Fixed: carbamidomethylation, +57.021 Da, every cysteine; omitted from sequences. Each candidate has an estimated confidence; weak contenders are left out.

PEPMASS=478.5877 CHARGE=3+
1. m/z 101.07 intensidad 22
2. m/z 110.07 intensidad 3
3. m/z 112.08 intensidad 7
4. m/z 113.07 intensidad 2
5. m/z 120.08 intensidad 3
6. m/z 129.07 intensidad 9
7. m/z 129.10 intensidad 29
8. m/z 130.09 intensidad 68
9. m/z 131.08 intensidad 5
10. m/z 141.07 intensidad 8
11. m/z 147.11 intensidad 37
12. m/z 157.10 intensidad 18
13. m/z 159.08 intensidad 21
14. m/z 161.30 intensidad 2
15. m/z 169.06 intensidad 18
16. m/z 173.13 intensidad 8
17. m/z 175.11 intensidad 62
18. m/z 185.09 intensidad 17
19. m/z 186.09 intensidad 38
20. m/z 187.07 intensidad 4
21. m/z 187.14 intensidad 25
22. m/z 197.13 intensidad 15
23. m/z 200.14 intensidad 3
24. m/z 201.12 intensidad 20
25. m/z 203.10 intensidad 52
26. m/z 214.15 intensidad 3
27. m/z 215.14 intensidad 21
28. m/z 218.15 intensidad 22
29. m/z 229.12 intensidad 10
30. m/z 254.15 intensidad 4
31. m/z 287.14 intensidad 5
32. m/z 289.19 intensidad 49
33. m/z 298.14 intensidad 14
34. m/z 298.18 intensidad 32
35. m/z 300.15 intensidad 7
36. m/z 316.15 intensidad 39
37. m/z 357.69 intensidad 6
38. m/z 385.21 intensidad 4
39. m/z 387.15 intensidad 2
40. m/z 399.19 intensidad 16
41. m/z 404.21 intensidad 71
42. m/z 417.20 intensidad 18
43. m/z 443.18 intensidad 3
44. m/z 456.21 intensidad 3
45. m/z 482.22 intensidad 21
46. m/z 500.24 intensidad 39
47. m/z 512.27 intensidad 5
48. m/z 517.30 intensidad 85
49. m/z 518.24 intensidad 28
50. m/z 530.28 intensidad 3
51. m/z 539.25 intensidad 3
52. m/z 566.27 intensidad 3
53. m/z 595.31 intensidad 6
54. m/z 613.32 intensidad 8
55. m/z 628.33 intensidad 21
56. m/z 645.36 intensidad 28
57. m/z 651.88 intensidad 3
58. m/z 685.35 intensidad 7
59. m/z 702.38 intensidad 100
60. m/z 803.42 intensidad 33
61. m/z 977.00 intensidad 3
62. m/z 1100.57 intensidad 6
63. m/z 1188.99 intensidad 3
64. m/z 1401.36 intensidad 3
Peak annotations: 147.11: y1, 218.15: y2, 289.19: y3, 404.21: y4, 517.30: y5, 645.36: y6, 702.38: y7, 803.42: y8, 203.10: b2, 518.24: b5, 129.10: y1-18, 130.09: y1-17, 200.14: y2-18, 201.12: y2-17, 628.33: y6-17, 685.35: y7-17, 1100.57: y11-18, 185.09: b2-18, 298.18: b3-18, 385.21: b4-18, 500.24: b5-18, 613.32: b6-18, 175.11: a2, 131.08: internal TG-28, 141.07: internal TG-18, 159.08: internal TG, 186.09: internal GQ, 187.07: internal DA, 187.14: internal TI-28, 197.13: internal TI-18, 215.14: internal TI, 229.12: internal DL, 287.14: internal TGQ, 298.14: internal ISD-18, 300.15: internal IDA, 316.15: internal ISD, 417.20: internal TISD, 101.07: imm. Q
Best candidate: TTISDLTGQIDAAK (0.99)
Formula: C60H104N16O24 | Monoisotopic mass: 1432.7409 Da | Error: +0.2 ppm | Intensity explained: 87% | Protein: Uncharacterized protein (NVIE_014340, A0A060HK50) | Position in protein: 164-177 | Organism: Nitrososphaera viennensis | Neutral mass: 1432.741 Da | Order not fixed by the main ion series: I3-D5

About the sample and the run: The sample analysed here came from Nitrososphaera viennensis EN76. Experimental condition: strain: EN76; material: cells; treatment: copper limitation (TETA chelator); time: 13 days; extract: TRIzol protein extract. The enzyme used for digestion was trypsin. Data were collected on Q Exactive Plus. These are deconvoluted peaks, so an ion of higher charge, the precursor included, can appear at its 1+ m/z.